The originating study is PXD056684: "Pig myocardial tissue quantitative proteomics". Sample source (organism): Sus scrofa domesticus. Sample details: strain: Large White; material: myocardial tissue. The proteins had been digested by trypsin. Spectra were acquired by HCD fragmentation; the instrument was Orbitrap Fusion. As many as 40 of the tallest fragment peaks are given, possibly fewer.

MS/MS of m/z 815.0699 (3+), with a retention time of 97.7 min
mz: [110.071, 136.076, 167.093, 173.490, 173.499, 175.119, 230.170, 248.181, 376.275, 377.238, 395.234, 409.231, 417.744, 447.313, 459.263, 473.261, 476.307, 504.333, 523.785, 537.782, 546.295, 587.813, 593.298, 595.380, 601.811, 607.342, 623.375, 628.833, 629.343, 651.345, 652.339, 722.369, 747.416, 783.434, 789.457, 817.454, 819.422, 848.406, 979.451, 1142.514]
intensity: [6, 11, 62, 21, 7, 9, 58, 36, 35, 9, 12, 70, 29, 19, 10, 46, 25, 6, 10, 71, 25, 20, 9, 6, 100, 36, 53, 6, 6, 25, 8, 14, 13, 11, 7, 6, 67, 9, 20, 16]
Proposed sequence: [TMT6plex]-FVFH[Carbamidomethyl]QEQVYC[Carbamidomethyl]PDC[Carbamidomethyl]AK[TMT6plex]
How sure: high, 90%
Close rivals: n/a
Chemical formula: C104[13C]8H165N25[15N]2O30S2
Monoisotopic mass: 2442.1866 Da
Precursor mass error: +0.5 ppm
Share of listed intensity explained: 70%
Backbone bonds with an ion: 14 of 14
Neutral mass: 2442.188 Da
Residues the ladder does not order: none
Fragment annotation: 110.071: Imm-H, 136.076: Imm-Y, 230.170: cleaved tag, 376.275: y1, 377.238: b1, 409.231: b4^2+, 447.313: y2, 473.261: b5^2+, 476.307: b2, 537.782: b6^2+, 593.298: b7-NH3^2+, 595.380: a3, 601.811: b7^2+, 607.342: y3, 623.375: b3, 651.345: b8^2+, 722.369: y4, 789.457: a4, 817.454: b4, 819.422: y5, 979.451: y6, 1142.514: y7